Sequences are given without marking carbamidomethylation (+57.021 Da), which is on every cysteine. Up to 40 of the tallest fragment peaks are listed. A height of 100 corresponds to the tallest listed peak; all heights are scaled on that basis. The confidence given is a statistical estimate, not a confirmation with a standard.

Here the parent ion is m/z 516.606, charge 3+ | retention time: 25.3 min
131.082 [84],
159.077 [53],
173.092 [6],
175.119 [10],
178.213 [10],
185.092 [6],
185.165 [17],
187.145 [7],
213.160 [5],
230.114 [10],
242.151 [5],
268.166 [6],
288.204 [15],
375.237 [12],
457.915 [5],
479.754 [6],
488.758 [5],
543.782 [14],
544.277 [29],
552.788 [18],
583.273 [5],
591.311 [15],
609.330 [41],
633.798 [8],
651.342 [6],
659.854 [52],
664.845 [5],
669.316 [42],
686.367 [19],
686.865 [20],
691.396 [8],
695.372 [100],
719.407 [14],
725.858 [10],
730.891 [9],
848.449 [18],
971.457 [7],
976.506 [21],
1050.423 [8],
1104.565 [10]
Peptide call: SAATLQQEKTDTVR, probability 99%
Mods: none
Calculated mass: 1546.7951 Da
Explained intensity: 78%
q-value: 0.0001
Source protein: Fibulin-1 (FBLN1, F6PLV7)
Taxon: Macaca mulatta
Marked peaks: [(695.37, "y12++"), (131.08, "a2+"), (159.08, "b2+"), (659.85, "y11++"), (609.33, "y10++"), (544.28, "y9-NH3++"), (976.51, "y8+"), (686.87, "y12-NH3++"), (686.37, "y12-H2O++"), (552.79, "y9++"), (848.45, "y7+"), (591.31, "y5+"), (543.78, "y9-H2O++"), (719.41, "y6+"), (375.24, "y3+"), (1104.57, "y9+"), (175.12, "y1+"), (230.11, "b3+"), (730.89, "y13++"), (173.09, "internal AT"), (651.34, "y11-NH3++"), (479.75, "y8-H2O++"), (488.76, "y8++"), (242.15, "internal LQ")]

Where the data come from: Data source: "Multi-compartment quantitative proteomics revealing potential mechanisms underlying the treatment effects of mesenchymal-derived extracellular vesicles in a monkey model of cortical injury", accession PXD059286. The sample analysed here came from Macaca mulatta. Sample details: material: depleted plasma; health: cortical injury of primary motor cortex; time: 14 days after injury (before second infusion). Digested with trypsin. Note that the data were acquired on Orbitrap Fusion Lumos with HCD fragmentation.